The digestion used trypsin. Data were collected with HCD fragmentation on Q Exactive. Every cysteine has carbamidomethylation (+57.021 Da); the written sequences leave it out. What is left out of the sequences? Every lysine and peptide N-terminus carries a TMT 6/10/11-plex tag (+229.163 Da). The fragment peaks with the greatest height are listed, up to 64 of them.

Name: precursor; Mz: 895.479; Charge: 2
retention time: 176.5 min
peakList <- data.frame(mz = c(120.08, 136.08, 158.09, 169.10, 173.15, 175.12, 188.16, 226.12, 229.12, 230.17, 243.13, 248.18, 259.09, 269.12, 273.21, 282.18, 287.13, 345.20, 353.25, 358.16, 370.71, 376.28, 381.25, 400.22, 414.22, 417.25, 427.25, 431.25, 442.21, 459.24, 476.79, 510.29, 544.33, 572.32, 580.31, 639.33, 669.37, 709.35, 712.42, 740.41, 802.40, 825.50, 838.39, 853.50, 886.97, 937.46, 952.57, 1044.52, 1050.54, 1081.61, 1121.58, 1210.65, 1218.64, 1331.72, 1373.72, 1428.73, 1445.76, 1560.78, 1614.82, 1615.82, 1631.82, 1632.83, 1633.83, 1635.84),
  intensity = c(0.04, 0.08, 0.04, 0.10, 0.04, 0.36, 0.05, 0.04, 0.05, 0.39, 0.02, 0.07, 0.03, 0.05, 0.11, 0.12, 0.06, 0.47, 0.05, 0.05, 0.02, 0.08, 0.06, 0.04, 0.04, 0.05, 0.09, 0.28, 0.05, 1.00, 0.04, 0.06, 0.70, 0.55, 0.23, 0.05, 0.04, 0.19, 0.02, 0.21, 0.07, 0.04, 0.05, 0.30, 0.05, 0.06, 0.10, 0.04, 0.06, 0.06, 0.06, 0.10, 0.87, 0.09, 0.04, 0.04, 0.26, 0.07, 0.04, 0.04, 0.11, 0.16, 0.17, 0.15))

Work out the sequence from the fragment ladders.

The precursor's neutral mass is 1788.943 Da, given m/z 895.479 and charge 2+.

For the y series, read from the C-terminus and start from water plus a proton (19.018):
y1 175.12: +156.10 = R
y3 417.25: +242.13 = a gap (could be E + L/I, in either order)
y4 580.31: +163.06 = Y
y5 709.35: +129.04 = E
y6 838.39: +129.04 = E
y7 937.46: +99.07 = V
y8 1050.54: +113.08 = L/I
y9 1121.58: +71.04 = A
y10 1218.64: +97.06 = P
y11 1331.72: +113.08 = L/I
y12 1445.76: +114.04 = N
Delta (MH+ - last y): 344.19 = D with the terminal +229.16

b-ion series, N-terminus onward, starting at 1.007 (a proton):
b1 345.20: +344.19 = D with the terminal +229.16
b2 459.24: +114.04 = N
b3 572.32: +113.08 = L/I
b4 669.37: +97.05 = P
b5 740.41: +71.04 = A
b6 853.50: +113.09 = L/I
b7 952.57: +99.07 = V
b8 1081.61: +129.04 = E
b9 1210.65: +129.04 = E
b10 1373.72: +163.07 = Y
What is left from the last b ion to MH+ less water: 398.22 = a stretch that the mass alone does not identify

Reading, N- to C-terminus: DNLPALVEEY{242.13}R (unresolved stretches are given as masses). I and L are not distinguished.

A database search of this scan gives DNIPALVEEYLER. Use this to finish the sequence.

- LE: calculated 242.127, observed 242.13
Total: 1788.946 Da calculated, 1788.943 Da from the precursor.

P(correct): 0.99
Matched peaks: 175.12 is y1, 417.25 is y3, 580.31 is y4, 709.35 is y5, 838.39 is y6, 937.46 is y7, 1050.54 is y8, 1121.58 is y9, 1218.64 is y10, 1331.72 is y11, 1445.76 is y12, 345.20 is b1, 459.24 is b2, 572.32 is b3, 669.37 is b4, 740.41 is b5, 853.50 is b6, 952.57 is b7, 1081.61 is b8, 1210.65 is b9, 1373.72 is b10, 158.09 is y1-NH3, 287.13 is y2-NH3, 400.22 is y3-NH3, 1428.73 is y12-NH3, 442.21 is b2-NH3, 431.25 is a2, 544.33 is a3, 712.42 is a5, 825.50 is a6, 886.97 is p-NH3++, 169.10 is PA internal, 229.12 is VE internal, 243.13 is LE internal, 259.09 is EE internal, 282.18 is IPA internal, 358.16 is VEE internal, 381.25 is PALV internal, 510.29 is PALVE internal, 639.33 is PALVEE internal, 136.08 is Y immonium, 230.17 is whole tag